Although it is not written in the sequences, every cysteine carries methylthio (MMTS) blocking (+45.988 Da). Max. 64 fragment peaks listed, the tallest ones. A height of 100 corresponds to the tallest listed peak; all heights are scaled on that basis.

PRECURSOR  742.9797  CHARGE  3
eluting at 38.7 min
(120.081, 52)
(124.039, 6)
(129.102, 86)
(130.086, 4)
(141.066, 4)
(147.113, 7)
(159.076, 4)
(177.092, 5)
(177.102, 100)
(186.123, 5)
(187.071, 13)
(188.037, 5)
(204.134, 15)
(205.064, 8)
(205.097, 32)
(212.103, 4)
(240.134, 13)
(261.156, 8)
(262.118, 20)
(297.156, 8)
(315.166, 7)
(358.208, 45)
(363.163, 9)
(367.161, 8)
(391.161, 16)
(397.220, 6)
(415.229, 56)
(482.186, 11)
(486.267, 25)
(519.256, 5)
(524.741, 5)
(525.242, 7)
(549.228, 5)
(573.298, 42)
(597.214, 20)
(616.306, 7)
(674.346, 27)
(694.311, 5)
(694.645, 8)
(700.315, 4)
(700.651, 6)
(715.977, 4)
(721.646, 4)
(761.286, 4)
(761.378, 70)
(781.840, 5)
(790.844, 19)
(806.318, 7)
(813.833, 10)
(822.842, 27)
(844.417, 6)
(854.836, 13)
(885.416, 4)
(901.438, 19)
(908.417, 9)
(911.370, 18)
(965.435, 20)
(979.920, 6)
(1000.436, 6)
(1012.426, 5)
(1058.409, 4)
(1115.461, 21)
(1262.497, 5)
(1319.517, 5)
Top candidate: GFGEKPPGDDDM(ox)GM(ox)STSAGPGGK
Confidence: 99%
PTMs: oxidation on M12 and oxidation on M14 | Chemical formula: C90H139N25O37S2 | Theoretical neutral mass: 2225.9205 Da | Precursor mass error: -1.5 ppm | Explained intensity: 86% | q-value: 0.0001 | Residues whose order the peaks leave open: G1-F2, P7-D9
Fragment matches:
- 120.081: Imm-F
- 129.102: y1-H2O
- 130.086: y1-NH3
- 141.066: int(SA-H2O)
- 147.113: y1
- 159.076: int(SA)
- 177.102: a2
- 186.123: y2-H2O
- 187.071: int(GE)
- 204.134: y2
- 205.064: int(M(ox)G)
- 205.097: b2
- 212.103: int(GPG)
- 261.156: y3
- 262.118: b3
- 297.156: int(GEK-H2O)
- 315.166: int(GEK)
- 358.208: y4
- 363.163: a4
- 367.161: int(PPGD)
- 391.161: b4
- 415.229: y5
- 482.186: int(PPGDD)
- 486.267: y6
- 519.256: b5
- 549.228: b11-H2O 2+
- 573.298: y7
- 597.214: int(PPGDDD)
- 616.306: b6
- 674.346: y8
- 721.646: parent-CH4SO 3+
- 761.378: y9
- 806.318: y17 2+
- 822.842: y18-CH4SO 2+
- 844.417: y10-CH4SO
- 854.836: y18 2+
- 885.416: b9
- 901.438: y11-CH4SO
- 908.417: y10
- 965.435: y11
- 1000.436: b10
- 1115.461: b11
- 1262.497: b12
- 1319.517: b13

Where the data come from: This one is from Marchantia polymorpha. Digestion was done with trypsin. Which instrument and fragmentation? Orbitrap Exploris 480 and HCD.